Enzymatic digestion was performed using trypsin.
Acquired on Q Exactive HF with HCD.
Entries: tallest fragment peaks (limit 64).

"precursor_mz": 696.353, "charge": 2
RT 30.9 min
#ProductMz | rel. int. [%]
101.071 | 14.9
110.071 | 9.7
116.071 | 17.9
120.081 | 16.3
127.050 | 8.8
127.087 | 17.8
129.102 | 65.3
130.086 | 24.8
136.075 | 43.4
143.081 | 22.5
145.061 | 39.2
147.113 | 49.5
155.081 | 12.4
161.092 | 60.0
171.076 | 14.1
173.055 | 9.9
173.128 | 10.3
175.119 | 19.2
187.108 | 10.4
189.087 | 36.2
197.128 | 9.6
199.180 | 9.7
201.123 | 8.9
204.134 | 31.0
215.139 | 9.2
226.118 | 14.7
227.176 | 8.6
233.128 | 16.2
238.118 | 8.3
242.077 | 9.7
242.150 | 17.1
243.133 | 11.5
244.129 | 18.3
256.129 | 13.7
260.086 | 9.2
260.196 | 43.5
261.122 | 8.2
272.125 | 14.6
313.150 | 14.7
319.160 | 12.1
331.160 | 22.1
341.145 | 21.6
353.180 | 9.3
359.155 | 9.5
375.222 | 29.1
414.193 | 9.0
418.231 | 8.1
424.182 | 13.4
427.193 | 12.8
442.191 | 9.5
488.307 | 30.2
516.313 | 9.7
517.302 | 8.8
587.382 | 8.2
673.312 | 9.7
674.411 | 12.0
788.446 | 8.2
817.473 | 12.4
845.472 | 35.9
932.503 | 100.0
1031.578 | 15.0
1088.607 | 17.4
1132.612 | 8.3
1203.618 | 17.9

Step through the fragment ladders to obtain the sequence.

The neutral mass calculated from the precursor m/z 696.353 and charge 2+ is 1390.691 Da.

y-ion series, C-terminus onward, starting at 19.018 (water plus a proton):
y1 147.113: +128.095 = K
y2 260.196: +113.083 = L/I
y3 375.222: +115.026 = D
y4 488.307: +113.085 = L/I
y5 587.382: +99.075 = V
y6 674.411: +87.029 = S
y7 788.446: +114.035 = N
y8 845.472: +57.026 = G
y9 932.503: +87.031 = S
y10 1031.578: +99.075 = V
y12 1203.618: +172.040 = a gap (could be D + G, in either order)
From the last y ion to the intact peptide (MH+): 188.08 = a gap (could be G + M, or S + T, in either order)

These steps get as far as (188.08 Da)(172.040 Da)VSGNSVLDLK, leaving the gaps open. L stands for leucine or isoleucine, which have the same mass.

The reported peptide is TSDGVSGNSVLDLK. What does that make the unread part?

- TS: calculated 188.080, observed 188.08
- DG: calculated 172.048, observed 172.040
Calculated mass 1390.694 Da; observed 1390.691 Da.

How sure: very strong
Fragment assignments: y1 (147.113) | y2 (260.196) | y3 (375.222) | y4 (488.307) | y5 (587.382) | y6 (674.411) | y7 (788.446) | y8 (845.472) | y9 (932.503) | y10 (1031.578) | y12 (1203.618) | b2 (189.087) | y1-H2O (129.102) | y1-NH3 (130.086) | b2-H2O (171.076) | b5-H2O (442.191) | a2 (161.092) | internal SG-H2O (127.050) | internal SG (145.061) | internal DG (173.055) | internal VS (187.108) | internal GVS-H2O (226.118) | internal SDG-H2O (242.077) | internal GVS (244.129) | internal SDG (260.086) | internal DGV (272.125) | internal SDGV (359.155)